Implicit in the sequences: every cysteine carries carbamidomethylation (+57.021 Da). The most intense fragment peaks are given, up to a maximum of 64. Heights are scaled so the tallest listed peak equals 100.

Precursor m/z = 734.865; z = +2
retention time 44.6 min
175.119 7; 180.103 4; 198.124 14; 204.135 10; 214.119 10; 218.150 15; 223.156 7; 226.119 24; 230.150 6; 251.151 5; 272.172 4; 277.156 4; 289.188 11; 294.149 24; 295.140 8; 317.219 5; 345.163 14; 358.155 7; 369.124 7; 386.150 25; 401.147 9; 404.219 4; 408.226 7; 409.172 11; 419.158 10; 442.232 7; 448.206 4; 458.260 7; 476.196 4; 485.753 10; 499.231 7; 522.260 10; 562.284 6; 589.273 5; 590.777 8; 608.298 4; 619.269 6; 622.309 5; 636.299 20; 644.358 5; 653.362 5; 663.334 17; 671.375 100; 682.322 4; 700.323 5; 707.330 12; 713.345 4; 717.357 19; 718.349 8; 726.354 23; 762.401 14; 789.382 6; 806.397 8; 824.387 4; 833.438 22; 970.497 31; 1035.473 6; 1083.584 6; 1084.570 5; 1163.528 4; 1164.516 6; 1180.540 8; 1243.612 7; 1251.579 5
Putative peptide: [Delta:H(2)C(2)]-QACIHAVTGTDAAK
Confidence in the match: probable, 85%
PTMs: an acetaldehyde adduct on the N-terminus; Theoretical neutral mass: 1467.7140 Da; Bonds covered: 10 of 13; Measured neutral mass: 1467.715 Da; Residues the ladder does not order: Q1-A2, G9-T10, A13-K14
What each peak is: 218.15 = y2, 289.19 = y3, 404.22 = y4, 562.28 = y6, 663.33 = y7, 762.40 = y8, 833.44 = y9, 970.50 = y10, 485.75 = y10++, 1083.58 = y11, 1243.61 = y12, 622.31 = y12++, 226.12 = b2, 386.15 = b3, 499.23 = b4, 636.30 = b5, 707.33 = b6, 806.40 = b7, 1180.54 = b11, 590.78 = b11++, 1251.58 = b12, 369.12 = b3-NH3, 619.27 = b5-NH3, 1163.53 = b11-NH3, 198.12 = a2, 358.16 = a3, 608.30 = a5, 726.35 = parent-NH3++, 223.16 = internal-IH-CO, 251.15 = internal-IH

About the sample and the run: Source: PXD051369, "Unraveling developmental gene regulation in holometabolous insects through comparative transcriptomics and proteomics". The sample is from Bombyx mori. The sample: material: whole animal; time: pupa, day 3 post-pupation; stage: pupa. Protein digestion was performed with trypsin. Acquisition details: instrument Orbitrap Exploris 480, fragmentation HCD.